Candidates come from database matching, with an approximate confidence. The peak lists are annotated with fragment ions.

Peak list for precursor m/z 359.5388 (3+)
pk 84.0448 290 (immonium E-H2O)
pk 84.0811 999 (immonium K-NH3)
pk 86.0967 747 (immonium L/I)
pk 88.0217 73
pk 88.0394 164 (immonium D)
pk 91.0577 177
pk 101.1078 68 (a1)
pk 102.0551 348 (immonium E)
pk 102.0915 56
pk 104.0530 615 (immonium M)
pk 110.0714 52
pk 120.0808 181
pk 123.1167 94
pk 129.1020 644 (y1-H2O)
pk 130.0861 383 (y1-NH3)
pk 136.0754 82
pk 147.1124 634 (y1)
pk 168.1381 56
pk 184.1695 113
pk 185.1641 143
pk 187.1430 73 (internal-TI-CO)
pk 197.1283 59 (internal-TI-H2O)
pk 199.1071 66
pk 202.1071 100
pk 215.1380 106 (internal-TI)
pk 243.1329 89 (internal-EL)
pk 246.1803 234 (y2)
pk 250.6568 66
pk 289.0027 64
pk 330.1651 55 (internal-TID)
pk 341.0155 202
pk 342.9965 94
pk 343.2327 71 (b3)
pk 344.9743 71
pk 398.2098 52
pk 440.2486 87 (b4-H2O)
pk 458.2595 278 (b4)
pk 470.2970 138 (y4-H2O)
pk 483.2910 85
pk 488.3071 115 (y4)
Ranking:
* KTIDMELVK (confidence 0.99)
Modifications: none | Molecular formula: C47H85N11O15S | Theoretical neutral mass: 1075.5947 Da | Bonds covered: 5 of 8 | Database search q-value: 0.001 | Species: Homo sapiens | Observed mass: 1075.595 Da

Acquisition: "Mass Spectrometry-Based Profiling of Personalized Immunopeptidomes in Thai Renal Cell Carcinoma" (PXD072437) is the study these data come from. Taxon: Homo sapiens. Recorded for this sample: material: kidney tumour tissue; clinical group: renal cell carcinoma; extract: HLA class I immunopeptides (W6/32 immunoprecipitation); fraction: 2. Sample preparation did not include digestion with a protease. Instrument of acquisition: Q Exactive HF.